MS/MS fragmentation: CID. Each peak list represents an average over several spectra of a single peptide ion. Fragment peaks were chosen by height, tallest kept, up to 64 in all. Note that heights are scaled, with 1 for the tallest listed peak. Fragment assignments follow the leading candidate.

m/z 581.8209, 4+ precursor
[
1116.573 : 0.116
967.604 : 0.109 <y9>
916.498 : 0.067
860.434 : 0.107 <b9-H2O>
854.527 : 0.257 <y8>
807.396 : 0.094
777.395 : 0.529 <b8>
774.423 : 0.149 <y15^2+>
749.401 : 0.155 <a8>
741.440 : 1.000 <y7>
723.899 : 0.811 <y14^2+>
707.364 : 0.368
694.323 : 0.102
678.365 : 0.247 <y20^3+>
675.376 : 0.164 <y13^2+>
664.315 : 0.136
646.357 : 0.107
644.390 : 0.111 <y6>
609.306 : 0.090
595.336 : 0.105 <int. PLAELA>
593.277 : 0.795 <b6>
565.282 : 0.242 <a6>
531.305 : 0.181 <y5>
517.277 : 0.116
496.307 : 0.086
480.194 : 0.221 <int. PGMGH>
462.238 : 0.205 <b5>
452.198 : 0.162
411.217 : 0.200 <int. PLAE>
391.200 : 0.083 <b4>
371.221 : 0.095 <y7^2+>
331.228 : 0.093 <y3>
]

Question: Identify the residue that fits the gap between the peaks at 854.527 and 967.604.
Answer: The match is leucine or isoleucine (L/I): gap 113.077, residue mass 113.084.

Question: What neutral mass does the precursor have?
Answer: Neutral mass = 4 × (m/z − 1.00728) = 2323.254 Da.

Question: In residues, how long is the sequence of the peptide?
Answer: Its length is 23 residues.

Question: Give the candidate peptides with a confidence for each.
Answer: GPHVAMLATPGMGHLIPLAELAK (very high)

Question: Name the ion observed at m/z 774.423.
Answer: The m/z 774.423 peak is y15^2+, meaning the last 15 residues (TPGMGHLIPLAELAK), charge 2+.